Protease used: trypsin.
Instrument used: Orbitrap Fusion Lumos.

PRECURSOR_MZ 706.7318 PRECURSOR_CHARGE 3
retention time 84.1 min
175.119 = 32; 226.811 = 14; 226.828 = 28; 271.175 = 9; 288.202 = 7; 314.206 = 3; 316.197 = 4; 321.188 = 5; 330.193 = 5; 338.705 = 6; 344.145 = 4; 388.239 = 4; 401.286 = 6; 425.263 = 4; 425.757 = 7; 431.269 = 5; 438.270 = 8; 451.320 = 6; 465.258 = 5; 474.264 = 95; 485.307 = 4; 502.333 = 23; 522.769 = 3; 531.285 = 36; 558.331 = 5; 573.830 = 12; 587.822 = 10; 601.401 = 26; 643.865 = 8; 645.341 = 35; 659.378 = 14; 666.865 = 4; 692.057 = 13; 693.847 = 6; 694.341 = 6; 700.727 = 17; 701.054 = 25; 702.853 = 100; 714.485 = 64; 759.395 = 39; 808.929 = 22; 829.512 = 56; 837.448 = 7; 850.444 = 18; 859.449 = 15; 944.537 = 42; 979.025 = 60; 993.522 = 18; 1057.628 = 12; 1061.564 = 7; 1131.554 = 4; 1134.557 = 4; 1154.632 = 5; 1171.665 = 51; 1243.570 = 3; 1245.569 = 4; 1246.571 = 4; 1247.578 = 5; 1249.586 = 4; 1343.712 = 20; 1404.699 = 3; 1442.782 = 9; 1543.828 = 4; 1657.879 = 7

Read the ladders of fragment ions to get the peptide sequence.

With m/z 706.7318 and charge 3+, the precursor has a neutral mass of 2117.174 Da.

y series, read from the C-terminus, beginning at water plus a proton (19.018):
y1 175.119: +156.101 = R
y2 288.202: +113.083 = L/I
y3 401.286: +113.084 = L/I
y4 502.333: +101.047 = T
y5 601.401: +99.068 = V
y6 714.485: +113.084 = L/I
y7 829.512: +115.027 = D
y8 944.537: +115.025 = D
y9 1057.628: +113.091 = L/I
y10 1171.665: +114.037 = N
y12 1343.712: +172.047 = a gap, perhaps D + G
y13 1442.782: +99.070 = V
y14 1543.828: +101.046 = T
y15 1657.879: +114.051 = N
MH+ - last y ion: 460.30 = R with the terminal +304.21

b series (read from the N-terminus; start 1.007, a proton):
b(n) 1061.564: +1060.557 = a gap (residues unknown)
b(n) 1404.699: +343.135 = a gap (residues unknown)

Together the steps give [TMTpro]-RNTV[172.047 Da]NLDDLVTLLR, with each open stretch written as its mass. L = Leu or Ile.

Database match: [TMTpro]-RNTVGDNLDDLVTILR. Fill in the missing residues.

172.047 = GD (calculated 172.048)
Its calculated mass is 2117.177 Da, and the precursor gives 2117.174.

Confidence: confident
Annotated peaks:
y1: 175.119
y2-NH3: 271.175
y2: 288.202
int. LVT: 314.206
b3-NH3++: 330.193
b3++: 338.705
int. LDD: 344.145
b4++: 388.239
y3: 401.286
b6-H2O++: 465.258
b6++: 474.264
y4-NH3: 485.307
y4: 502.333
b7-NH3++: 522.769
b7++: 531.285
b2-NH3: 558.331
b8++: 587.822
y5: 601.401
b9++: 645.341
b3-NH3: 659.378
b10-H2O++: 693.847
b10-NH3++: 694.341
p-H2O+++: 700.727
p-NH3+++: 701.054
b10++: 702.853
y6: 714.485
b11++: 759.395
b12++: 808.929
y7: 829.512
b13-H2O++: 850.444
b13++: 859.449
y8: 944.537
y9: 1057.628
b7: 1061.564
y10-NH3: 1154.632
y10: 1171.665
y12: 1343.712
b10: 1404.699
y13: 1442.782
y14: 1543.828
y15: 1657.879